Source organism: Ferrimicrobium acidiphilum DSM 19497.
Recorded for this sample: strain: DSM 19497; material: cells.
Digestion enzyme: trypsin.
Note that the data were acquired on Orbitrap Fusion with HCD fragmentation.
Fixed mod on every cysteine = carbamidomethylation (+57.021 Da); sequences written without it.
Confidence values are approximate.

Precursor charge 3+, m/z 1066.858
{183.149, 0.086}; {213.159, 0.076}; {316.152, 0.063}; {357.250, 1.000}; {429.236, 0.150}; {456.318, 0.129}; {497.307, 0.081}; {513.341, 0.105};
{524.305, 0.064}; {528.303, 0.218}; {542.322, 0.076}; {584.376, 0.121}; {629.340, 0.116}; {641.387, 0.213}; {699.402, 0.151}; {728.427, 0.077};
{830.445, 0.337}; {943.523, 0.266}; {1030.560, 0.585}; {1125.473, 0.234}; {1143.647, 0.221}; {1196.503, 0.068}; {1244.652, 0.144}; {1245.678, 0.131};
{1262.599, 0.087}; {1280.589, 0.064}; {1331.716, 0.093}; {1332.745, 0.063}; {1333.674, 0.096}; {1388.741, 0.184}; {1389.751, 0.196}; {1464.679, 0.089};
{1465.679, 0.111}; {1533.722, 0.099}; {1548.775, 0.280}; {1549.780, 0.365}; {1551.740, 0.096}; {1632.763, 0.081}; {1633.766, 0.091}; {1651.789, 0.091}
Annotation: 213.159 b2, 316.152 int. VSE, 357.250 y3, 429.236 b4, 456.318 y4, 513.341 y5, 528.303 b5, 584.376 y6, 641.387 b6, 699.402 y7, 728.427 b7, 830.445 y8, 943.523 y9, 1030.560 y10, 1143.647 y11, 1262.599 b13, 1331.716 y13, 1388.741 y14, 1389.751 y14 13C, 1464.679 b15, 1465.679 b15 13C, 1533.722 b16-H2O, 1548.775 y15, 1549.780 y15 13C, 1551.740 b16, 1632.763 b17-H2O, 1633.766 b17-NH3
Top hit: LVSEVLSSN[Deamidated]GSTSMASVCGSTLSLMDAGVPIK
Chance of being right: 0.85
Other candidates: something else (0.15)
Modified residues: deamidation on N9
Calculated monoisotopic mass: 3197.5506 Da
Matched intensity: 81%
Bonds covered: 20 of 31
Taxon: Ferrimicrobium acidiphilum
Stretches of unproven order: L1-V2, S3-E4, S8-S13, M14-A15, S20-T21, P30-K32